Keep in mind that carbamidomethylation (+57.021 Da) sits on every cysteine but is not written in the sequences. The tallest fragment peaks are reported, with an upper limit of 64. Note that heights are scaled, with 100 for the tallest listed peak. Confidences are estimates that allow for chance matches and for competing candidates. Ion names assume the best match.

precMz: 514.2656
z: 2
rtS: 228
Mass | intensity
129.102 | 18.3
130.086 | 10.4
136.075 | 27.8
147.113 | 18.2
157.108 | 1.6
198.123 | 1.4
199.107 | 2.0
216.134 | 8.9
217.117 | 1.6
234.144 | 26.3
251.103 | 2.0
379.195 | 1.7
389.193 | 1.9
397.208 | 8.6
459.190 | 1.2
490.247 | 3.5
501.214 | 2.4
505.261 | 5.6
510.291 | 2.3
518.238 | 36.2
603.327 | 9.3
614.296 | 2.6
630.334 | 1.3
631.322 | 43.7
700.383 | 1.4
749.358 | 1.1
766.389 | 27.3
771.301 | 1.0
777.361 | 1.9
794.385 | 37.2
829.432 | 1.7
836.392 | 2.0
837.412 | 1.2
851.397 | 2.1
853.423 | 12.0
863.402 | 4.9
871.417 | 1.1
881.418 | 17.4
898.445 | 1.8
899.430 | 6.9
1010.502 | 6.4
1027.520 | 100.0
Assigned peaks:
y1-H2O 129.102
y1-NH3 130.086
imm Y 136.075
y1 147.113
y2-H2O 216.134
y2-NH3 217.117
y2 234.144
internal YS 251.103
y3-H2O 379.195
b3 389.193
y3 397.208
a4 490.247
b4-NH3 501.214
precursor-H2O++ 505.261
y4 510.291
b4 518.238
a5 603.327
b5-NH3 614.296
b5 631.322
a6 766.389
b6-NH3 777.361
b6 794.385
a7 853.423
b7-H2O 863.402
y7 871.417
b7 881.418
precursor 1027.520
Putative peptide: RTMEIYSK [almost certain]
Modifications: none
Elemental formula: C44H74N12O14S
Monoisotopic mass: 1026.5168 Da
Mass error: -0.2 ppm
Backbone bonds with an ion: 6 of 7
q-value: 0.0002
Neutral mass: 1026.517 Da

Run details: Digest: trypsin. Instrument: Orbitrap Fusion Lumos.